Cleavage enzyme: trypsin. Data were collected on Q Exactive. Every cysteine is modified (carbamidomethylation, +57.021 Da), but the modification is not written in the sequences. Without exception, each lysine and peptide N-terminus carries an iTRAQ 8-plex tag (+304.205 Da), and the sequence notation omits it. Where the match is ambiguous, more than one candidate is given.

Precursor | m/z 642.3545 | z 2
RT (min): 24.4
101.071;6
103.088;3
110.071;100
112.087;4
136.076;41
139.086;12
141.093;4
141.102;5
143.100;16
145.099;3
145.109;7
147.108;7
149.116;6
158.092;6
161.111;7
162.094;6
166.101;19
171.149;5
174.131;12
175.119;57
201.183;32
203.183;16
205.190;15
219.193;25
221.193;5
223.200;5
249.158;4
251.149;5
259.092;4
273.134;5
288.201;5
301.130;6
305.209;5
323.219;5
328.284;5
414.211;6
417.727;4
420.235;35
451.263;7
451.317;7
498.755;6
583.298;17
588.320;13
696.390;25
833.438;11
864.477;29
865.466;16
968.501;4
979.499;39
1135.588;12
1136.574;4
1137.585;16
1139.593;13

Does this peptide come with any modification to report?
The answer is no.

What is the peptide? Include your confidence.
DYLHYIR, high

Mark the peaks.
175.119	y1
288.201	y2
451.263	y3
588.320	y4
864.477	y6
420.235	b1
583.298	b2
696.390	b3
833.438	b4
498.755	b5++
158.092	y1-NH3
251.149	int. LH
273.134	int. HY-CO
301.130	int. HY
414.211	int. YLH
110.071	Imm-H
112.087	Imm-R-NH3
136.076	Imm-Y
305.209	tag ion

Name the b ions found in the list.
b1, b2, b3, b4 and b5.

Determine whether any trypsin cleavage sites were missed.
Missed sites: 0.

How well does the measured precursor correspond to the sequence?
The m/z should be 642.3561 in theory, so the error is -2.5 ppm.